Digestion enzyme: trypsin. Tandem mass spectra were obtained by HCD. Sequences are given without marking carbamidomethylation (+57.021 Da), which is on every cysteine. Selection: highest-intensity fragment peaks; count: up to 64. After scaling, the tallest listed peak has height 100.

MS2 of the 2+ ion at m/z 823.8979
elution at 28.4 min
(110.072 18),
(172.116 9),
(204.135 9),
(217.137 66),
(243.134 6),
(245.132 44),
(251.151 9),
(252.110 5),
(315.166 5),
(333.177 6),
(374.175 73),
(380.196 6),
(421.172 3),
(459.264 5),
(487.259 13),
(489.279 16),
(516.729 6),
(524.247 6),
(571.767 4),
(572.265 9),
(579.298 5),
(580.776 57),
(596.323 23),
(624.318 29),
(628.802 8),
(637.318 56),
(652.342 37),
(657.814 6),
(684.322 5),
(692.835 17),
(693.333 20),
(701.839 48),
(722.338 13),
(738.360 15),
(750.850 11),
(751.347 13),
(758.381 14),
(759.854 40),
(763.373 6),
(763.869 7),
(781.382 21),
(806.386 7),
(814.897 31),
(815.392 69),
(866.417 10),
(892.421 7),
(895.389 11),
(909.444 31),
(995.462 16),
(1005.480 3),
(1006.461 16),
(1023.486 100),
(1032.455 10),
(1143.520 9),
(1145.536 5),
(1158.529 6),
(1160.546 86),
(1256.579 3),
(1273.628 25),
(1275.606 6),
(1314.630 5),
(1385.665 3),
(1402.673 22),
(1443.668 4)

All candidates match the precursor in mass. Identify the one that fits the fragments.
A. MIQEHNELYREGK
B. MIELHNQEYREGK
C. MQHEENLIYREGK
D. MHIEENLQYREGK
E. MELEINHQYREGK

MIELHNQEYREGK, option B.

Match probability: 0.99
Matched peaks:
- Imm-H, 110.072
- y2, 204.135
- a2, 217.137
- IE internal, 243.134
- b2, 245.132
- LH internal, 251.151
- HN internal, 252.110
- y3-H2O, 315.166
- y3, 333.177
- b3, 374.175
- ELH internal, 380.196
- QEY internal, 421.172
- a4, 459.264
- b4, 487.259
- y4, 489.279
- y9-H2O++, 571.767
- y9-NH3++, 572.265
- y9++, 580.776
- a5, 596.323
- b5, 624.318
- y10-NH3++, 628.802
- y10++, 637.318
- y5, 652.342
- b10++, 657.814
- y11-H2O++, 692.835
- y11-NH3++, 693.333
- y11++, 701.839
- b11++, 722.338
- b6, 738.360
- b12++, 750.850
- b12++ M+1, 751.347
- y12++, 758.381
- y6-H2O, 763.373
- y6, 781.382
- p-H2O++, 814.897
- p-NH3++, 815.392
- b7, 866.417
- y7-NH3, 892.421
- y7, 909.444
- b8, 995.462
- y8-H2O, 1005.480
- y8-NH3, 1006.461
- y8, 1023.486
- y9-NH3, 1143.520
- b9, 1158.529
- y9, 1160.546
- y10, 1273.628
- b10, 1314.630
- y11, 1402.673
- b11, 1443.668